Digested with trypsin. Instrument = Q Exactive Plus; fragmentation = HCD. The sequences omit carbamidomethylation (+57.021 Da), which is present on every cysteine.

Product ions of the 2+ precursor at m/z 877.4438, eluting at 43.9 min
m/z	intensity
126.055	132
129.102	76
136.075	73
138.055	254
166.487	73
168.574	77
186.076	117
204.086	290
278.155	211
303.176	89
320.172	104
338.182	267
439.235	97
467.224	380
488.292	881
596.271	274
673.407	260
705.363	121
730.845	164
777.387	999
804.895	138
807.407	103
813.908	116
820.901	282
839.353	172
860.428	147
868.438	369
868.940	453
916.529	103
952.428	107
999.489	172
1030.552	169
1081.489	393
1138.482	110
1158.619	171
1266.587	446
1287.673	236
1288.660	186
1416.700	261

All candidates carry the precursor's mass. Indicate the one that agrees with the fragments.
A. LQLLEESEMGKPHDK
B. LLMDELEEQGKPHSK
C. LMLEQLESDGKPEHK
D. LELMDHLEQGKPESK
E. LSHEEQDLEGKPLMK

Answer: E
Matched b and y ions stand at 1 for A, 1 for B, 1 for C, 1 for D and 17 for E.

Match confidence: 0.99
Peak labels:
y2 +MK	278.155
y4 +PL	488.292
y6 +GK	673.407
y9 +DLE	1030.552
y10 +Q	1158.619
y11 +E	1287.673
y12 +E	1416.700
y13++ +H	777.387
y14++ +S	820.901
b3 +LSH	338.182
b4 +E	467.224
b5 +E	596.271
b7 +QD	839.353
b8 +L	952.428
b9 +E	1081.489
b10 +G	1138.482
b11 +K	1266.587
y1-H2O	129.102
b3-H2O	320.172
precursor-H2O++	868.438
precursor-NH3++	868.940